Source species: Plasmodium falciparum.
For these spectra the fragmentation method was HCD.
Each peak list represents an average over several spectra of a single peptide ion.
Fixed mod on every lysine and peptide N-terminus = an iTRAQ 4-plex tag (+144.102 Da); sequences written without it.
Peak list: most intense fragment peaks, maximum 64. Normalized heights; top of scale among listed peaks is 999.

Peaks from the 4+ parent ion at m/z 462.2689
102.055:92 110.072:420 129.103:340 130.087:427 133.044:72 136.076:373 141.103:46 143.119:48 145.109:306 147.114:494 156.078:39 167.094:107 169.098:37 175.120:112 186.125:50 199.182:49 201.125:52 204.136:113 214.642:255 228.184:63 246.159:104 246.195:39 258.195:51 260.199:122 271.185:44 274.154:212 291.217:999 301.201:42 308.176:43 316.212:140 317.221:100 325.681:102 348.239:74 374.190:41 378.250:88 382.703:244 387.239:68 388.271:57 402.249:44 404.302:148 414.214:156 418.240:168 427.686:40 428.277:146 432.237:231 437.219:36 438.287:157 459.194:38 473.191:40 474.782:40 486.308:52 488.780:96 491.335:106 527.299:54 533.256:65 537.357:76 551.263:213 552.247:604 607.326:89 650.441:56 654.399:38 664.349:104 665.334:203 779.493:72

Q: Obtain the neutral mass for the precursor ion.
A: 1845.046 Da, from (m/z − 1.00728) × 4.

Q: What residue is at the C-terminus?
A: That is lysine (K).

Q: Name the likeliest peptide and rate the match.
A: RPHDNVLLSELHK
Probability: 99%

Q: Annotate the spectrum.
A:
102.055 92 imm E
110.072 420 imm H
129.103 340 ?
130.087 427 ?
133.044 72 ?
136.076 373 ?
141.103 46 ?
143.119 48 ?
145.109 306 whole tag
147.114 494 ?
156.078 39 ?
167.094 107 ?
169.098 37 ?
175.120 112 ?
186.125 50 ?
199.182 49 ?
201.125 52 ?
204.136 113 ?
214.642 255 y2(2+)
228.184 63 ?
246.159 104 ?
246.195 39 ?
258.195 51 ?
260.199 122 ?
271.185 44 y3(2+)
274.154 212 ?
291.217 999 y1
301.201 42 ?
308.176 43 ?
316.212 140 ?
317.221 100 ?
325.681 102 b4(2+)
348.239 74 ?
374.190 41 b5-NH3(2+)
378.250 88 ?
382.703 244 b5(2+)
387.239 68 ?
388.271 57 ?
402.249 44 ?
404.302 148 ?
414.214 156 ?
418.240 168 ?
427.686 40 ?
428.277 146 y2
432.237 231 b6(2+)
437.219 36 ?
438.287 157 ?
459.194 38 ?
473.191 40 ?
474.782 40 ?
486.308 52 ?
488.780 96 b7(2+)
491.335 106 ?
527.299 54 ?
533.256 65 ?
537.357 76 ?
551.263 213 ?
552.247 604 ?
607.326 89 ?
650.441 56 ?
654.399 38 ?
664.349 104 ?
665.334 203 ?
779.493 72 ?